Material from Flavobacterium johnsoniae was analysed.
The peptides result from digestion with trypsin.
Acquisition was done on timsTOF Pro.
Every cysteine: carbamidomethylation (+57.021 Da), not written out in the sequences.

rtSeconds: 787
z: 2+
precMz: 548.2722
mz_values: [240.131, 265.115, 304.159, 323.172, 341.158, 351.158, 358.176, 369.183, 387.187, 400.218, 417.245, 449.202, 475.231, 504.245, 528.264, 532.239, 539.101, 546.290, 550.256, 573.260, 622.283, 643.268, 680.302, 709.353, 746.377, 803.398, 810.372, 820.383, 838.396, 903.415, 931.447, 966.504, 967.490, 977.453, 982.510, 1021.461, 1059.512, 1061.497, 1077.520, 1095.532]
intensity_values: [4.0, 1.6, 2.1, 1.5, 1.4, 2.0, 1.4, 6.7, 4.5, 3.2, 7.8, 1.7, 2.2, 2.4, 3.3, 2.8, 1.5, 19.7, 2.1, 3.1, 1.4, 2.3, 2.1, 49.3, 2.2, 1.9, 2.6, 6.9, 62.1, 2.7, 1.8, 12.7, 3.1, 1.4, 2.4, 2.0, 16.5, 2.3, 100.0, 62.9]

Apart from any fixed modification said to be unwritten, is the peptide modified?
Yes, the peptide is modified: deamidation on Q8.

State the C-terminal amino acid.
Arginine [R].

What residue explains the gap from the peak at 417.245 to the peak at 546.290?
The distance between the peaks is 129.045, which fits the residue mass of glutamate (E), 129.043.

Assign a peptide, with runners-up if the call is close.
{"DAISYEIQ(+0.98)R": "98%"}

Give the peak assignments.
304.159 is y(2), 417.245 is y(3), 546.290 is y(4), 709.353 is y(5), 387.187 is b(4), 550.256 is b(5), 400.218 is y(3)-17, 369.183 is b(4)-18, 532.239 is b(5)-18, 903.415 is b(8)-18, 1095.532 is prec

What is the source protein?
Transcription-repair-coupling factor (mfd, A0A1J7CSH5), residues 761 to 769.

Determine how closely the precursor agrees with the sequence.
The theoretical m/z is 548.2695, which gives an error of +5.0 ppm.

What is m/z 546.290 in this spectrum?
At m/z 546.290: y(4), corresponding to the last 4 residues (EIQR), charge 1+.